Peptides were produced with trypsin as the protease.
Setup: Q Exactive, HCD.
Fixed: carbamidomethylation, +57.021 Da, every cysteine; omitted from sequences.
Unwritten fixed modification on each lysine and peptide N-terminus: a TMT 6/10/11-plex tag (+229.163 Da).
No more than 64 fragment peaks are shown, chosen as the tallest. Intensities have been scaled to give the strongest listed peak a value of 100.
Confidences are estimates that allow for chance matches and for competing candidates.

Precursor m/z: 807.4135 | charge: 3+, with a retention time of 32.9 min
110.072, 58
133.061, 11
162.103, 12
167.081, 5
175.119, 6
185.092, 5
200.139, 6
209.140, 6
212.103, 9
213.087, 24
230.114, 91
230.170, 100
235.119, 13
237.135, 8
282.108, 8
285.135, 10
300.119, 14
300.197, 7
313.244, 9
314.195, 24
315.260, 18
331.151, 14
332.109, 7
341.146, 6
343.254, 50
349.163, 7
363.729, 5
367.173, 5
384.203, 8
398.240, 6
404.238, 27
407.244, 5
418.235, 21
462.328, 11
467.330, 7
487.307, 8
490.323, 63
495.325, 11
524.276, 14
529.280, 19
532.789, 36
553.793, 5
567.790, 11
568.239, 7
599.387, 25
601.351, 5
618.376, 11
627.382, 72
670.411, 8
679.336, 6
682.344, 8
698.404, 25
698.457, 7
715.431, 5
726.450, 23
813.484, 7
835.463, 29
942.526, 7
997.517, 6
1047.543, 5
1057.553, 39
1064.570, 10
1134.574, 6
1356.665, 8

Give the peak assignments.
133.061: y1 +N; 230.114: y2 +P; 367.173: y3 +H; 1064.570: y7; 532.789: y7++; 682.344: y10++ +PSD; 343.254: b1 +L; 490.323: b2 +F; 627.382: b3 +H; 314.195: b3++; 726.450: b4 +V; 363.729: b4++; 813.484: b5 +S; 407.244: b5++; 942.526: b6 +E; 1057.553: b7 +D; 529.280: b7++; 1356.665: b10 +PSD; 212.103: y2-H2O; 213.087: y2-NH3; 349.163: y3-H2O; 835.463: y5-H2O; 418.235: y5-H2O++; 1047.543: y7-NH3; 524.276: y7-NH3++; 398.240: b5-H2O++; 315.260: a1; 462.328: a2; 599.387: a3; 698.457: a4; 167.081: int(PS-H2O); 185.092: int(PS); 209.140: int(HV-CO); 235.119: int(HP); 237.135: int(HV); 282.108: int(DPS-H2O); 285.135: int(FH); 300.119: int(DPS); 332.109: int(SED); 341.146: int(PNE); 384.203: int(FHV); 467.330: int(KH-CO); 487.307: int(EK); 495.325: int(KH); 601.351: int(NEK); 698.404: int(PNEK); 110.072: imm(H); 230.170: intact tag

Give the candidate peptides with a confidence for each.
LFHVSEDPSDPNEKHPN
Confidence: 0.99

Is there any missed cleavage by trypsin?
1: after K14.

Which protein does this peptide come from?
Glycogen debranching enzyme (Agl, F8VPN4), residues 1338 to 1354.